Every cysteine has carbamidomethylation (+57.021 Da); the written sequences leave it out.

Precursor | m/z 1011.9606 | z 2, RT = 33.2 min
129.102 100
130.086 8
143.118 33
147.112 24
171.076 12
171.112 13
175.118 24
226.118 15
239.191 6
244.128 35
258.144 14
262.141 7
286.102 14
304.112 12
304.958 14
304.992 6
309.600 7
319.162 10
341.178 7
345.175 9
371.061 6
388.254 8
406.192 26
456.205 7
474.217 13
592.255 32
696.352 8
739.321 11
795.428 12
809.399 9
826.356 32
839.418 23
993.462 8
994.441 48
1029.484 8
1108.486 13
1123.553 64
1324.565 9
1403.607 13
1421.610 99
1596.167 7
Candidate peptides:
* GISTDKPSENPASFGESGDK, firm
PTMs: none
Molecular formula: C84H131N23O35
Precursor mass error: -5.5 ppm
Intensity explained: 72%
Bond coverage: 14 of 19
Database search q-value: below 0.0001
Protein match: Synergin gamma (Synrg, Q5SV85)
Residues: 515-534
Taxon: Mus musculus
Stretches of unproven order: G1-I2, T4-D5, S8-E9, P11-A12, G15-E16
Identified fragments: 129.102 y1-H2O, 130.086 y1-NH3, 143.118 a2, 147.112 y1, 171.112 b2, 244.128 y2-H2O, 258.144 b3, 262.141 y2, 286.102 internal STD-H2O, 304.112 internal STD, 319.162 y3, 341.178 b4-H2O, 345.175 internal TDK, 406.192 y4, 456.205 b5-H2O, 474.217 b5, 592.255 y6, 739.321 y7, 826.356 y8, 994.441 y10, 1029.484 b10, 1108.486 y11, 1324.565 y13, 1403.607 y14-H2O, 1421.610 y14

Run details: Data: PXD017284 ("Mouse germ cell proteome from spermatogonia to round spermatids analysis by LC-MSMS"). The sample material stems from Mus musculus. Sample conditions: material: male germ cells; fraction: fraction 1. The protein sample was treated with trypsin for digestion. Recorded with HCD fragmentation (instrument: Q Exactive HF).